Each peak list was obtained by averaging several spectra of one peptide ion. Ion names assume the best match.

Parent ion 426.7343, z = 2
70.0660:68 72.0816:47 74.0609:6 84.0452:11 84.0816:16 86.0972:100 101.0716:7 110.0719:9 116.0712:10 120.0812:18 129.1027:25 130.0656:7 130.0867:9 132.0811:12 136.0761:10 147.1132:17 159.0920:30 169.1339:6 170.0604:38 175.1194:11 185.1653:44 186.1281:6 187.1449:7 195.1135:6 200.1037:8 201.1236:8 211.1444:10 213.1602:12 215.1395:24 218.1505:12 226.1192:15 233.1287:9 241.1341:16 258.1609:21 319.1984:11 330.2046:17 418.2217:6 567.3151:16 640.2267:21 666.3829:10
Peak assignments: 147.1132 y1 +K, 218.1505 y2 +A, 319.1984 y3 +T, 567.3151 y5 +TF, 666.3829 y6 +V, 129.1027 y1-H2O, 130.0867 y1-NH3, 201.1236 y2-NH3, 258.1609 a2, 418.2217 prec-NH3++, 72.0816 V immonium, 74.0609 T immonium, 84.0816 K-NH3 immonium, 120.0812 F immonium, 159.0920 W immonium
Likeliest peptide: WVTFTAK [0.99]
Mods: none | Chemical formula: C42H61N9O10 | Backbone bonds with an ion: 5 of 6 | Order not shown by the fragments: T3-F4

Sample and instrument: Taxon: Escherichia coli. Fragmentation by HCD.